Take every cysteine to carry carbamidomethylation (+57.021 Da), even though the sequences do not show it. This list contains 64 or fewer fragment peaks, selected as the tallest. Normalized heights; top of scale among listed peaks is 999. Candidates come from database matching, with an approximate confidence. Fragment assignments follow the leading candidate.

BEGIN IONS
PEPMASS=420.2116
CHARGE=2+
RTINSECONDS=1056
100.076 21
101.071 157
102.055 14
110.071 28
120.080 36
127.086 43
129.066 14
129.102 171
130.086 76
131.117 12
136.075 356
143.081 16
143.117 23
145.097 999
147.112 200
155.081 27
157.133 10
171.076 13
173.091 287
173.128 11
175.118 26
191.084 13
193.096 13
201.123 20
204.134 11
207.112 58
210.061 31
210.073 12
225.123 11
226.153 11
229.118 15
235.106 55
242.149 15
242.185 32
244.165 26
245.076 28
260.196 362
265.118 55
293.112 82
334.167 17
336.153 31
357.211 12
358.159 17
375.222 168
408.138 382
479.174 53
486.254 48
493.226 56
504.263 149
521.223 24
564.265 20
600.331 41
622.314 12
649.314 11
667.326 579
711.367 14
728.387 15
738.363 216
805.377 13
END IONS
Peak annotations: 145.10 a2 | 667.33 y5 | 408.14 int(YED) | 260.20 y2 | 136.08 Y immonium | 173.09 b2 | 738.36 y6 | 147.11 y1 | 129.10 y1-H2O | 375.22 y3 | 504.26 y4 | 293.11 int(YE) | 130.09 y1-NH3 | 207.11 int(AY-CO) | 235.11 int(AY) | 265.12 int(YE-CO) | 479.17 int(AYED) | 486.25 y4-H2O | 242.19 y2-H2O | 336.15 b3 | 245.08 int(ED) | 155.08 b2-H2O | 521.22 int(YEDL) | 201.12 int(DL-CO) | 358.16 int(EDL) | 334.17 y5^2 | 229.12 int(DL) | 102.06 E immonium | 357.21 y3-H2O | 649.31 y5-H2O
Best match: TAYEDLK
Est. probability: 0.99
Formula: C37H58N8O14 | Precursor mass error: +1.7 ppm | Bonds covered: 6 of 6 | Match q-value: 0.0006 | Precursor neutral mass: 838.409 Da | Residues whose order the peaks leave open: none

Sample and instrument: organism=Actinia fragacea. Sample conditions: extract: SDT buffer protein extract, trypsin digest. Enzyme: trypsin. Which instrument? Q Exactive HF.